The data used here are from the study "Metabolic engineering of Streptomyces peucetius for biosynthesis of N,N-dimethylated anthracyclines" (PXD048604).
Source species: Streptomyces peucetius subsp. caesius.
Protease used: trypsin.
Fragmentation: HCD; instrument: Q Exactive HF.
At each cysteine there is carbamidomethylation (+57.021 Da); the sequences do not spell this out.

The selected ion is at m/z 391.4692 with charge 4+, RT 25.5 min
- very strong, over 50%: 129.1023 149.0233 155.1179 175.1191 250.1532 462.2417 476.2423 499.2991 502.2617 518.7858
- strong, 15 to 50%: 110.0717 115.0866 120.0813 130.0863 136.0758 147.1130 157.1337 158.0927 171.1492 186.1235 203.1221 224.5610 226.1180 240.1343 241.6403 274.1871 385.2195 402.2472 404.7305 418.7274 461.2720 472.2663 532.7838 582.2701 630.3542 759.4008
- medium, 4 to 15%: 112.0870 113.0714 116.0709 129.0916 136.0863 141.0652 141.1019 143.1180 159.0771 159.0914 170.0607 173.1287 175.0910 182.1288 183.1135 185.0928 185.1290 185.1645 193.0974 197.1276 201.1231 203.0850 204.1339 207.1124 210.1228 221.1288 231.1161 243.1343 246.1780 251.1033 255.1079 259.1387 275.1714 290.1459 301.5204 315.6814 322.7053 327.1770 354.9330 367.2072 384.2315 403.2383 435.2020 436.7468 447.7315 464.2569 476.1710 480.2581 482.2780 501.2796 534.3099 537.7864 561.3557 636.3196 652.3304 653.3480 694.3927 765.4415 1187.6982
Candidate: DRAPGRPSGGLPQVR
Confidence: firm, 99%
Competing matches: n/a
Modified residues: none | Calculated mass: 1561.8437 Da | Matched intensity: 31% | Bond coverage: 7 of 14 | Order taken from the database: D1-R6, P7-G9
Labelled peaks: 175.1191 y1; 274.1871 y2; 402.2472 y3; 499.2991 y4; 250.1532 y4++; 653.3480 b6; 327.1770 b6++; 447.7315 b9++; 476.2423 b10++; 532.7838 b11++; 158.0927 y1-NH3; 385.2195 y3-NH3; 241.6403 y4-NH3++; 255.1079 b2-NH3; 636.3196 b6-NH3; 226.1180 APG internal; 112.0870 R-NH3 immonium